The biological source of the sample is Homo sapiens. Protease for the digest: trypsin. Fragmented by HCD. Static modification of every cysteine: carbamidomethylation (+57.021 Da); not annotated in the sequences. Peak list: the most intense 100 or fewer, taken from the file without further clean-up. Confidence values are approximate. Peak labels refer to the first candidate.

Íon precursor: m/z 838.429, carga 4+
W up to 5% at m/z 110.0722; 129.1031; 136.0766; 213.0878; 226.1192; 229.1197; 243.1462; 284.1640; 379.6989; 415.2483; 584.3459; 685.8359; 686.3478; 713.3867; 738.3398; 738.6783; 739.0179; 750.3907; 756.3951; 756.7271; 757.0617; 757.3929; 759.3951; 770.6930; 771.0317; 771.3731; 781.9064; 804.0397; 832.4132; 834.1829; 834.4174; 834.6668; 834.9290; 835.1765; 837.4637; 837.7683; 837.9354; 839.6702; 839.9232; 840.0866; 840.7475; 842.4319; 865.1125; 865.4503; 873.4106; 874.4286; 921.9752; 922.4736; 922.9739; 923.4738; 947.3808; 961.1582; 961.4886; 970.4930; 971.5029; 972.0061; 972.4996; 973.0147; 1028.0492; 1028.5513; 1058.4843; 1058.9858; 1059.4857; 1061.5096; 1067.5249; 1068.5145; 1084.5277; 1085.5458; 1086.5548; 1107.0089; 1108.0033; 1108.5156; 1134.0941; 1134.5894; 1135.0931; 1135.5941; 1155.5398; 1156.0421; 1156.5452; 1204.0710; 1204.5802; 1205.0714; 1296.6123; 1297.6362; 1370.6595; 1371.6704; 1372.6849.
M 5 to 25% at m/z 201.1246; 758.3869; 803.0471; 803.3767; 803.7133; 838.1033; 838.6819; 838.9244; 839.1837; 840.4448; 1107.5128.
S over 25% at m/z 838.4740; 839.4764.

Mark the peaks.
Imm-H 110.0722, y1-H2O 129.1031, a2 201.1246, b2 229.1197, b5-NH3++ 284.1640, y6++ 379.6989, b5 584.3459, y12++ 685.8359, b6 713.3867, y20+++ 756.3951, y20+++ 13C 756.7271, y20+++ 13C2 757.0617, y20+++ 13C3 757.3929, y6 758.3869, y6 13C 759.3951, prec-NH3++++ 834.1829, b7 842.4319, b23+++ 865.1125, b23+++ 13C 865.4503, y7 873.4106, y16++ 921.9752, y16++ 13C 922.4736, y16++ 13C2 922.9739, y16++ 13C3 923.4738, b8 970.4930, y17++ 971.5029, y17++ 13C 972.0061, y17++ 13C2 972.4996, y18++ 1028.0492, y18++ 13C 1028.5513, b9-NH3 1067.5249, b9 1084.5277, y19++ 1085.5458, y20++ 1134.0941, y20++ 13C 1134.5894, y20++ 13C2 1135.0931, y20++ 13C3 1135.5941, b11 1296.6123, y12 1370.6595, y12 13C 1371.6704, y12 13C2 1372.6849

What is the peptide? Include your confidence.
DINKLEEQNPDIVSEKKPATEVDPTHFEK [0.99]

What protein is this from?
Tyrosine-protein kinase JAK1 (JAK1, P23458), residues 844 to 872.